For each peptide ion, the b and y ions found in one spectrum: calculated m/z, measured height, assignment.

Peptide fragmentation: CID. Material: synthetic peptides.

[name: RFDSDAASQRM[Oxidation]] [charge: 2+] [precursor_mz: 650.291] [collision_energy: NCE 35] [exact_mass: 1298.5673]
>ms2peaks
419.2037[54%] [b3];567.7679[46%] [b10^2];621.2627[100%] [b5];679.3192[54%] [y6];763.3369[8%] [b7];881.3782[31%] [y8]

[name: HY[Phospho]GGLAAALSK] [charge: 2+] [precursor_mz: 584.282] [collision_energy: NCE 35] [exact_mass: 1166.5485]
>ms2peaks
234.1448[41%] [y2];340.1336[6%] [b6^2];347.2289[22%] [y3];375.6522[18%] [b7^2];381.0959[68%] [b2];411.1707[17%] [b8^2]
418.2660[26%] [y4];438.1173[7%] [b3];467.7128[6%] [b9^2];489.3031[20%] [y5];495.1388[4%] [b4];511.2288[15%] [b10^2]
515.7521[1%] [y10^2];560.3402[18%] [y6];608.2228[13%] [b5];673.4243[4%] [y7];679.2599[25%] [b6];730.4457[10%] [y8]
750.2971[44%] [b7];787.4672[97%] [y9];821.3342[87%] [b8];934.4183[93%] [b9];1021.4503[22%] [b10];1030.4969[100%] [y10]

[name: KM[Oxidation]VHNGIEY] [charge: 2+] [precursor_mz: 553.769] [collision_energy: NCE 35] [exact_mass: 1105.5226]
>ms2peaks
182.0812[3%] [y1];311.1237[4%] [y2];342.1683[5%] [b6^2];366.6692[3%] [y6^2];375.2061[2%] [b3];398.7104[9%] [b7^2]
463.2317[100%] [b8^2];512.2650[11%] [b4];595.2722[2%] [y5];626.3079[4%] [b5];683.3293[3%] [b6];732.3311[12%] [y6]
796.4134[28%] [b7];831.3995[2%] [y7];925.4560[4%] [b8];978.4349[5%] [y8]

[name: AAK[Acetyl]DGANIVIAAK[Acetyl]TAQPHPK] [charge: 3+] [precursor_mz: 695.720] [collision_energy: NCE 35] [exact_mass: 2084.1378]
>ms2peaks
244.1656[2%] [y2];313.1870[12%] [b3];428.2140[3%] [b4];478.2773[5%] [y4];556.2726[1%] [b6];602.3458[1%] [y11^2]
606.3358[2%] [y5];651.8801[2%] [y12^2];654.3695[1%] [b13^2];670.3155[1%] [b7];677.3729[7%] [y6];765.4435[6%] [y14^2]
778.4206[2%] [y7];783.3995[1%] [b8];800.9621[5%] [y15^2];829.4728[34%] [y16^2];882.4680[1%] [b9];886.9863[100%] [y17^2]
921.4971[2%] [b18^2];948.5261[2%] [y8];972.0391[23%] [y18^2];995.5520[2%] [b10];1019.5632[1%] [y9];1090.6003[1%] [y10]

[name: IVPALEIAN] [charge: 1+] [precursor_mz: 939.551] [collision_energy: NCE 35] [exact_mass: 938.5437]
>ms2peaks
381.2496[1%] [b4];446.2245[1%] [y4];494.3337[3%] [b5];559.3086[4%] [y5];623.3763[23%] [b6];727.3985[99%] [y7]
736.4603[73%] [b7];807.4974[100%] [b8];826.4669[2%] [y8]

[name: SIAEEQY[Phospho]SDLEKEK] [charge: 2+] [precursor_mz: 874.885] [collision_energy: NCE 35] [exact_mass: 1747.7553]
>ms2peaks
272.1605[1%] [b3];276.1554[2%] [y2];401.2031[3%] [b4];404.2504[14%] [y3];530.2457[3%] [b5];533.2930[11%] [y4]
546.2365[2%] [y8^2];610.2657[4%] [y9^2];646.3770[24%] [y5];658.3043[2%] [b6];674.7870[4%] [y10^2];737.3109[1%] [b12^2]
739.3083[13%] [y11^2];761.4039[11%] [y6];774.8269[100%] [y12^2];801.8322[3%] [b13^2];831.3690[6%] [y13^2];848.4360[42%] [y7]
901.3339[8%] [b7];988.3659[2%] [b8];1091.4657[37%] [y8];1103.3928[12%] [b9];1216.4769[4%] [b10];1219.5242[15%] [y9]
1345.5195[8%] [b11];1348.5668[11%] [y10];1473.6145[3%] [b12];1477.6094[5%] [y11];1548.6465[8%] [y12];1602.6571[6%] [b13]

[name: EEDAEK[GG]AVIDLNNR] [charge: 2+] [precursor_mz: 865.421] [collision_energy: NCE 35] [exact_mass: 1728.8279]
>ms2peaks
289.1619[4%] [y2];374.1194[2%] [b3];403.2048[17%] [y3];444.1907[1%] [b7^2];445.1565[7%] [b4];516.2889[40%] [y4]
574.1991[9%] [b5];578.8253[6%] [y9^2];631.3158[100%] [y5];643.3466[4%] [y10^2];678.8651[13%] [y11^2];736.3786[15%] [y12^2]
744.3999[89%] [y6];778.3654[1%] [b13^2];800.8999[4%] [y13^2];816.3370[16%] [b6];843.4683[53%] [y7];887.3741[9%] [b7]
914.5054[54%] [y8];986.4425[28%] [b8];1099.5266[34%] [b9];1156.6433[25%] [y9];1214.5536[15%] [b10];1285.6859[12%] [y10]
1327.6376[12%] [b11];1356.7230[2%] [y11];1441.6805[4%] [b12];1471.7500[1%] [y12];1555.7235[2%] [b13]